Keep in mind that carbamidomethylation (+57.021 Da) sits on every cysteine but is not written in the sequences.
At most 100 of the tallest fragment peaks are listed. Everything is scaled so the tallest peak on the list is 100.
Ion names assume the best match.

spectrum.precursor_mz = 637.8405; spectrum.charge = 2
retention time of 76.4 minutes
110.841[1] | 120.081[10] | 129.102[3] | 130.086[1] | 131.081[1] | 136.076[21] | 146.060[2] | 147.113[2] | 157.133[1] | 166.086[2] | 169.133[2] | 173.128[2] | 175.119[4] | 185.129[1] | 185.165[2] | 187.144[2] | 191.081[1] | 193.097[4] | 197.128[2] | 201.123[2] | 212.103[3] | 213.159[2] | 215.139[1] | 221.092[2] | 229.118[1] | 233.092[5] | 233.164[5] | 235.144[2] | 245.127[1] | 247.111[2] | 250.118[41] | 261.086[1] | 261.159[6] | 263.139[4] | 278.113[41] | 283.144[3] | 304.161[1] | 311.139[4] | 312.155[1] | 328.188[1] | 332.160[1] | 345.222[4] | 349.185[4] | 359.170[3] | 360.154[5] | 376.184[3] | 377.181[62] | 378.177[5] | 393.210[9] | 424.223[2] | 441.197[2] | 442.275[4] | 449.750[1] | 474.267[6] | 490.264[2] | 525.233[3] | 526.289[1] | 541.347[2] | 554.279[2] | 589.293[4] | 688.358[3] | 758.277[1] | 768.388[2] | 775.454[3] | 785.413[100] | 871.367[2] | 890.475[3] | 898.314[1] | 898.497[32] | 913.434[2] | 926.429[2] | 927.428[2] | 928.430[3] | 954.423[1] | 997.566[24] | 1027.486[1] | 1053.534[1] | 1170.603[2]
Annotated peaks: {"136.076": "imm. Y", "169.133": "int(PV-CO)", "175.119": "y_1", "185.165": "int(VI-CO)", "197.128": "int(PV)", "213.159": "int(VI)", "235.144": "int(YV-CO)", "250.118": "a_2", "261.086": "b_2-NH3", "263.139": "int(YV)", "278.113": "b_2", "312.155": "int(PVD)", "345.222": "y_3", "349.185": "a_3", "359.170": "b_3-H2O", "360.154": "b_3-NH3", "377.181": "b_3", "393.210": "y_7++", "441.197": "int(PVDE)", "449.750": "y_8++", "474.267": "y_4", "490.264": "b_4", "554.279": "int(PVDEI)", "589.293": "y_5", "688.358": "y_6", "768.388": "y_7-NH3", "785.413": "y_7", "898.497": "y_8", "913.434": "b_8-NH3", "997.566": "y_9"}
Likeliest peptide: NYVIPVDEIGR 99%
Modified residues: none; Precursor error: -0.2 ppm; Explained intensity: 77%; Bonds covered: 8 of 10; Order not shown by the fragments: N1-Y2, I9-G10

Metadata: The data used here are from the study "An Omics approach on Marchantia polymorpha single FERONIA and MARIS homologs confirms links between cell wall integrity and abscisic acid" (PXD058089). Species: Marchantia polymorpha. Conditions of this sample: run type: fraction series; material: thallus with rhizoids; pooled conditions: Tak-1, Tak-2, Mpfer-1, Mpmri-1; extract: strong cation exchange fractionation; fraction: SCX fraction 6. Peptides were produced with trypsin as the protease. Setup: Q Exactive Plus, HCD.